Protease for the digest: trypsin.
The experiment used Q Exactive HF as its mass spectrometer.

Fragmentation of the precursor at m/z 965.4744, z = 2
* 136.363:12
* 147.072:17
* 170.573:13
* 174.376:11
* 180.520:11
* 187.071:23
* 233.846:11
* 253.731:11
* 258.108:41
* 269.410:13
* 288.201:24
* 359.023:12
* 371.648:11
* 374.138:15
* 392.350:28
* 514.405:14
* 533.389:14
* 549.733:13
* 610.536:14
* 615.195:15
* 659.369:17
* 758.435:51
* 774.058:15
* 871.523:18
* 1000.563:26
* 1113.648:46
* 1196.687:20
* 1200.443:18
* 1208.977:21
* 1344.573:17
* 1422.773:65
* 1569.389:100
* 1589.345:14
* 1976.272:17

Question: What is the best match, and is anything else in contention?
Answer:
1) ADAADPEM(ox)LELVELEIR - 99%

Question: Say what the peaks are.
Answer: 288.201: y2; 659.369: y5; 758.435: y6; 871.523: y7; 1000.563: y8; 1113.648: y9; 187.071: b2; 258.108: b3; 1196.687: y10-CH4SO; 1422.773: y12-CH4SO; 374.138: int PEM(ox)

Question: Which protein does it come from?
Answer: Elongation factor Tu (G4V780), residues 173 to 189.